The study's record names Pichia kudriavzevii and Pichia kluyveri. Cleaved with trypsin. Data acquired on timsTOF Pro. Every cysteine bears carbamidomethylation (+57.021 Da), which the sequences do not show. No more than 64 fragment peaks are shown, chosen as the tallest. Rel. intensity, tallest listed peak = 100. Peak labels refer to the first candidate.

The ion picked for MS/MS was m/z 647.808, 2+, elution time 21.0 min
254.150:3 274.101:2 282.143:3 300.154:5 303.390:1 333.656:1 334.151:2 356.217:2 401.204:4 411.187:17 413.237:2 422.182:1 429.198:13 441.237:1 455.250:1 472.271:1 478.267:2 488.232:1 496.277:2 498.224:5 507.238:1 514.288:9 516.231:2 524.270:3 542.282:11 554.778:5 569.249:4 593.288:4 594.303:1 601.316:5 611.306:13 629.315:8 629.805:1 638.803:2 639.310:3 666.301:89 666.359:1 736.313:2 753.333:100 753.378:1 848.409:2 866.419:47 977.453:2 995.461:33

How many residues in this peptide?
11 residues in total.

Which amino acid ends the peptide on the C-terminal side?
Arginine, written R.

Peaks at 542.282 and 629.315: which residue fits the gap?
Subtraction gives 87.033, which matches the residue mass of serine (S) (87.032).

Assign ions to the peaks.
{"b(3)-H2O": 282.143, "b(3)": 300.154, "y(5) 2+": 333.656, "IEL internal": 356.217, "a(4)": 401.204, "b(4)-H2O": 411.187, "GIEL internal": 413.237, "y(3)": 422.182, "b(4)": 429.198, "a(5)": 514.288, "b(5)-H2O": 524.270, "b(5)": 542.282, "y(9) 2+": 554.778, "y(4)": 569.249, "a(6)": 601.316, "b(6)-H2O": 611.306, "b(6)": 629.315, "p-H2O 2+": 638.803, "p-H2O 2+ iso1": 639.310, "y(5)": 666.301, "y(6)-NH3": 736.313, "y(6)": 753.333, "y(7)-H2O": 848.409, "y(7)": 866.419, "y(8)-H2O": 977.453, "y(8)": 995.461}

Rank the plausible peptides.
EGIELSPFCSR
Confidence in the match: 0.99

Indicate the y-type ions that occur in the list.
y3, y4, y5, y6, y7, y8 and y9.